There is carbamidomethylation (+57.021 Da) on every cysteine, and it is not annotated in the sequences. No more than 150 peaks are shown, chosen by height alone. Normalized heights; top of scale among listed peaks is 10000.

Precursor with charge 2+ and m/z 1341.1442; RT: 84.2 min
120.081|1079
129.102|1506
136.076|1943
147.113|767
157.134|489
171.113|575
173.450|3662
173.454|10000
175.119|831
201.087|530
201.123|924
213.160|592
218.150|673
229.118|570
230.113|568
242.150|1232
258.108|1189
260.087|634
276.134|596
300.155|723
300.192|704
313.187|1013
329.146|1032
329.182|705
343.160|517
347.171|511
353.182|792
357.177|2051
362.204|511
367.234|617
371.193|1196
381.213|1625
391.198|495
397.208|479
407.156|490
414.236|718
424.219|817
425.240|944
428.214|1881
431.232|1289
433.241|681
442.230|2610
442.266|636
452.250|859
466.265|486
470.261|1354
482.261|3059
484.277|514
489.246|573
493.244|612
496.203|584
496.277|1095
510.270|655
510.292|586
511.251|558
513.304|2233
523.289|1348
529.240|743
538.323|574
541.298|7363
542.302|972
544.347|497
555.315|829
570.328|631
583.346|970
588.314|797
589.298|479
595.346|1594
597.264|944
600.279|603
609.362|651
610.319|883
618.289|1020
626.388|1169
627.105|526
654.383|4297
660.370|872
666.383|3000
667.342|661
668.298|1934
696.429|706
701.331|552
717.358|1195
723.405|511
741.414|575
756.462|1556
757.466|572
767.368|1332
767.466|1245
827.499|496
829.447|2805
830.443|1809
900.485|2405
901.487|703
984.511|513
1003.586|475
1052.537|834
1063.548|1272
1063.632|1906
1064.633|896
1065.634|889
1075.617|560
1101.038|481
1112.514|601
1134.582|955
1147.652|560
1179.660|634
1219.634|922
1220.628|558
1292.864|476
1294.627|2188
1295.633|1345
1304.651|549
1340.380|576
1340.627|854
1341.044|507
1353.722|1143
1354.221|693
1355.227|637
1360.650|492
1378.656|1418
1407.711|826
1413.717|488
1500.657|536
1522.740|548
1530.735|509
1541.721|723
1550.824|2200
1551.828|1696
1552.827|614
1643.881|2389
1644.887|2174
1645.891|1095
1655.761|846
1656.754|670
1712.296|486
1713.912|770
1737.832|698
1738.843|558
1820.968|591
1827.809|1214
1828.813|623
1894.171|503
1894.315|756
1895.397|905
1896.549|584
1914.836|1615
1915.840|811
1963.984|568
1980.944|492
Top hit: ALGAEVILSGDNYDEAYAYALTYAK
Conf.: 0.90
PTMs: none | Formula: C122H181N27O41 | Calculated mass: 2680.2908 Da | Matched intensity: 38% | Source protein: Threonine ammonia-lyase (tdcB, A0AA86ANU8) | Protein's organism: Sulfurospirillum multivorans | Neutral mass: 2680.274 Da
Matched peaks:
- 129.102: y1-H2O
- 136.076: Y immonium
- 147.113: y1
- 157.134: a2
- 201.123: y2-NH3
- 218.150: y2
- 242.150: b3
- 258.108: internal-GAE
- 260.087: internal-SGD
- 300.155: internal-AEV
- 313.187: b4
- 357.177: internal-GAEV
- 371.193: internal-LGAE
- 381.213: y3
- 414.236: a5
- 424.219: b5-H2O
- 442.230: b5
- 482.261: y4
- 513.304: a6
- 523.289: b6-H2O
- 541.298: b6
- 542.302: b6 M+1
- 595.346: y5
- 626.388: a7
- 654.383: b7
- 666.383: y6
- 767.466: b8
- 829.447: y7
- 900.485: y8
- 901.487: y8 M+1
- 1063.548: y9
- 1134.582: y10
- 1360.650: y12-H2O
- 1378.656: y12
- 1541.721: y13
- 1655.761: y14
- 1656.754: y14 M+1
- 1827.809: y16
- 1828.813: y16 M+1
- 1914.836: y17
- 1915.840: y17 M+1
Probably mixed in: EAFQAAVLINTDLPDTTLVAGYSDR, 2+, precursor 1340.68. Ions: y1 175.119, b2 201.087, y5 597.264, b6 618.289, y6 668.298, b7 717.358, y7 767.368, b8 830.443, y12 1294.627, y13 1407.711, y14 1522.740, y16 1737.832

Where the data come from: Species in the dataset: Sulfurospirillum multivorans and Sulfurospirillum cavolei NBRC 109482. The sample: material: cells; extract: crude extract, short SDS gel cleanup. Protease for the digest: trypsin. Fragmentation by HCD; spectra measured on Orbitrap Fusion.